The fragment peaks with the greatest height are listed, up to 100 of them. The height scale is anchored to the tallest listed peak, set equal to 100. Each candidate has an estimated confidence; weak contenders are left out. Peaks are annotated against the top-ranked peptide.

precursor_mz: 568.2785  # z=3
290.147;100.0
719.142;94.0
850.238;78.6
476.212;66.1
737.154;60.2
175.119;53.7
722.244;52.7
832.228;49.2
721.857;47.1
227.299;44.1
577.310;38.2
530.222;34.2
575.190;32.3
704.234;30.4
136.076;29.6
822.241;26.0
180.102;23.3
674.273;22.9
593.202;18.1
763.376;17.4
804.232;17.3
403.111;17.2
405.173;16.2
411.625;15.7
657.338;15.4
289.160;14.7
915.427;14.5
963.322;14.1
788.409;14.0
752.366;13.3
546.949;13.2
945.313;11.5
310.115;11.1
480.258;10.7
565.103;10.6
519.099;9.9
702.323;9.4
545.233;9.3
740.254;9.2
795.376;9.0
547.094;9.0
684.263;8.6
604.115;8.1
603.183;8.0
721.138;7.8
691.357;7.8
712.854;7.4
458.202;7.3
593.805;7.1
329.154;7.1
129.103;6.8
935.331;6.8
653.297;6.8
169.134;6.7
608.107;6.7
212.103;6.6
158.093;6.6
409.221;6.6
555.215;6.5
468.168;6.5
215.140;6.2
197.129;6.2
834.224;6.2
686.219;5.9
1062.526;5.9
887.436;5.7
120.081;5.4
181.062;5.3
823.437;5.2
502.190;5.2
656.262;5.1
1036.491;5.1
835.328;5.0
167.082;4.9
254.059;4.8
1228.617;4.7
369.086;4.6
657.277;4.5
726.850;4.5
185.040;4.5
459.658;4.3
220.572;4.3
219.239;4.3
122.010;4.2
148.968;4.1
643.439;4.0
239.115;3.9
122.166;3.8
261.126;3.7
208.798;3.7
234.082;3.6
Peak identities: 136.08 immonium Y, 158.09 y1-NH3, 175.12 y1, 197.13 b2-CH4SO, 261.13 b2, 289.16 y5++, 409.22 y3, 476.21 b4-CH4SO, 480.26 y4, 546.95 precursor-CH4SO+++, 577.31 y5, 653.30 b5, 691.36 y6, 712.85 y12-H2O++, 721.86 y12++, 752.37 b6, 763.38 y13-CH4SO++, 788.41 y7, 795.38 y13++, 887.44 a7, 915.43 b7, 1062.53 b9-CH4SO
Call: LM(+15.99)EQLVYPNPAAYR with a sodium ion in place of a proton (+21.982 Da); the site is not settled, 90%

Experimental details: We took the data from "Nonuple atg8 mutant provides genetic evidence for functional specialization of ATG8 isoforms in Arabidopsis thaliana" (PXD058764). Derived from Arabidopsis thaliana. Conditions of this sample: strain: Col-0; material: seedlings, 7-day-old; extract: streptavidin pull-down of biotinylated proteins, on-bead trypsin digest. Proteins were cut into peptides with trypsin. Fragmentation by HCD; spectra measured on Orbitrap Exploris 480.